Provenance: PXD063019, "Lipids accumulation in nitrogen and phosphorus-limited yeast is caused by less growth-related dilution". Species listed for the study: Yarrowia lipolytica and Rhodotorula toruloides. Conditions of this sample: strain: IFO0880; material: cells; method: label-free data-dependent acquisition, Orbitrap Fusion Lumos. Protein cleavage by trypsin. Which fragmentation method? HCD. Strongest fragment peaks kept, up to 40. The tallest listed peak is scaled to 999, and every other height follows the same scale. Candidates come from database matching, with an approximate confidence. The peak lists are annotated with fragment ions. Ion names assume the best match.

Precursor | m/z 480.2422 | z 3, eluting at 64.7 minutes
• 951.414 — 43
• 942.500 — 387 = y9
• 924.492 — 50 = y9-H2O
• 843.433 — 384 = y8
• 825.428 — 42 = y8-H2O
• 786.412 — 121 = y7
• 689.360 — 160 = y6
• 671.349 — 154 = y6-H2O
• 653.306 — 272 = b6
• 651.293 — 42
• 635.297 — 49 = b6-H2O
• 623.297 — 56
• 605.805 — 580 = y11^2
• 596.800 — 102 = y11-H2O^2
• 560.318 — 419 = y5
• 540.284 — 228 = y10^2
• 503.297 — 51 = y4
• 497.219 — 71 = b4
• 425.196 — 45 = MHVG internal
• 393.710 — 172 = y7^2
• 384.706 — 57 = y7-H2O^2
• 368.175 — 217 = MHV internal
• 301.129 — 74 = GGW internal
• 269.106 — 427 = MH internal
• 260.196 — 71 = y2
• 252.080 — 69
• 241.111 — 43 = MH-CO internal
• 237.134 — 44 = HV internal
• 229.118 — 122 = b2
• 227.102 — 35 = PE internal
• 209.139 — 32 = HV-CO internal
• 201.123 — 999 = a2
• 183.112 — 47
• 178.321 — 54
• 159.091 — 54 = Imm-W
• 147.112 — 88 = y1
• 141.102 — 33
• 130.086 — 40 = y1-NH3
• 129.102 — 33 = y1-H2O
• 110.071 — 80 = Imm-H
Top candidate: DLMHVGPEGGWIK
P(correct): 0.99
PTMs: none | Monoisotopic mass: 1437.7075 Da | Share of listed intensity explained: 94% | Bonds covered: 10 of 12 | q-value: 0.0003 | Protein match: ornithine aminotransferase (FGENESH: predicted gene_6.511, A0A0K3CFI5) | Protein positions: 377-389 | Neutral mass: 1437.705 Da